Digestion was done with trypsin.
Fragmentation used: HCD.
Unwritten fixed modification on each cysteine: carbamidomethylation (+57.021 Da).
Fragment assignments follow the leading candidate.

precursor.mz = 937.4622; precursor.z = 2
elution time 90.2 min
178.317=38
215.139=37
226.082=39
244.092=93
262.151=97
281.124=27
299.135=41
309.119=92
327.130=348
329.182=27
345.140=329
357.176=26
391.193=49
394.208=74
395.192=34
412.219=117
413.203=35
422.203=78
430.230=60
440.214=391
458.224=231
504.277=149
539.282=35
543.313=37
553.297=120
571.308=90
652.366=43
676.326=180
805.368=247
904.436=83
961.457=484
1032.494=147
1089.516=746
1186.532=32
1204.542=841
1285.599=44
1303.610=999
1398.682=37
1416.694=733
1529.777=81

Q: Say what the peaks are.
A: {"y2": 262.151, "y3": 391.193, "y4": 504.277, "y6": 676.326, "y7": 805.368, "y8": 904.436, "y9": 961.457, "y10": 1032.494, "y11": 1089.516, "y12": 1204.542, "y13": 1303.610, "y14": 1416.694, "y15": 1529.777, "b2": 244.092, "b3": 345.140, "b4": 458.224, "b5": 571.308, "y12-H2O": 1186.532, "y13-H2O": 1285.599, "y14-H2O": 1398.682, "b2-H2O": 226.082, "b3-H2O": 327.130, "b4-H2O": 440.214, "b5-H2O": 553.297, "b6-H2O": 652.366, "a4": 430.230, "a5": 543.313, "int(TI)": 215.139, "int(NTI)": 329.182, "int(AGVE)": 357.176}

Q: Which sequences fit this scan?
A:
#1 ENTIIVDGAGVEGDIESR (prob. 99%)

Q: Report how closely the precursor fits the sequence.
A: The m/z calculates to 937.4605, so the error is +1.8 ppm.

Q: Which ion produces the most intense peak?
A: The signal at m/z 1303.610 is annotated y13: the last 13 residues (VDGAGVEGDIESR), charge 1+.

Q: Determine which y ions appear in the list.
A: y2, y3, y4, y6, y7, y8, y9, y10, y11, y12, y13, y14 and y15.

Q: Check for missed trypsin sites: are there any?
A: It has none.